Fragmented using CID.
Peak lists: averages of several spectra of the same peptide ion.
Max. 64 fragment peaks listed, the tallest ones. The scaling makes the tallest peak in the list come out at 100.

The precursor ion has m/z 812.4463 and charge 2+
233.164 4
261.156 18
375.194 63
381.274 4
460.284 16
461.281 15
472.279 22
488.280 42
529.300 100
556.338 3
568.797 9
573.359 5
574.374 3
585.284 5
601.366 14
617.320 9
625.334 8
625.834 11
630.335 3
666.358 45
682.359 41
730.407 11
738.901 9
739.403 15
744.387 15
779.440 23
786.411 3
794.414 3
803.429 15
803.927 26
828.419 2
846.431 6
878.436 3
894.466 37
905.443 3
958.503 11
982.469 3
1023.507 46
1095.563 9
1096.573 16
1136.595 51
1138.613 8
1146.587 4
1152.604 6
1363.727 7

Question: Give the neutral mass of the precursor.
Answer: 1622.878 Da, the result of (m/z minus 1.00728) times 2.

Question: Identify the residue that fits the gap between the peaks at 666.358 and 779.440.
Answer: Peak-to-peak difference 113.082; matches leucine or isoleucine (L/I), residue mass 113.084.

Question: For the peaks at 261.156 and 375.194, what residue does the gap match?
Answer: The difference is 114.038, which corresponds to asparagine (N), residue mass 114.043.

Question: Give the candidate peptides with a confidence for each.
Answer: FLNILQ[Deamidated]DLHGPSLR
Certainty: 99%
Runners-up: none in contention

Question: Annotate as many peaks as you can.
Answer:
y(5)+: 529.30
b(3)+: 375.19
y(10)+: 1136.60
y(9)+: 1023.51
y(6)+: 666.36
b(4)+: 488.28
y(12)++: 682.36
y(8)+: 894.47
parent-NH3++: 803.93
y(7)+: 779.44
y(4)+: 472.28
b(2)+: 261.16
a(4)+: 460.28
parent-H2O++: 803.43
y(13)++ 13C: 739.40
b(5)+: 601.37
b(8)+: 958.50
b(11)++ 13C: 625.83
b(6)+: 730.41
b(9)+: 1095.56
y(10)++: 568.80
y(13)++: 738.90
b(11)++: 625.33
y(12)+: 1363.73
b(10)+: 1152.60
a(5)+: 573.36
a(2)+: 233.16

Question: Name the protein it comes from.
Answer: Phosphoenolpyruvate carboxylase 1 (PEP1, P04711), residues 45 to 58.

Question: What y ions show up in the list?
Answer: y4, y5, y6, y7, y8, y9, y10, y12 and y13.

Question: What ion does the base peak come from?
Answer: The signal at m/z 529.300 corresponds to y(5)+, namely the last 5 residues (GPSLR), charge 1+.

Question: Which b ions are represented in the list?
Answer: b2, b3, b4, b5, b6, b8, b9, b10 and b11.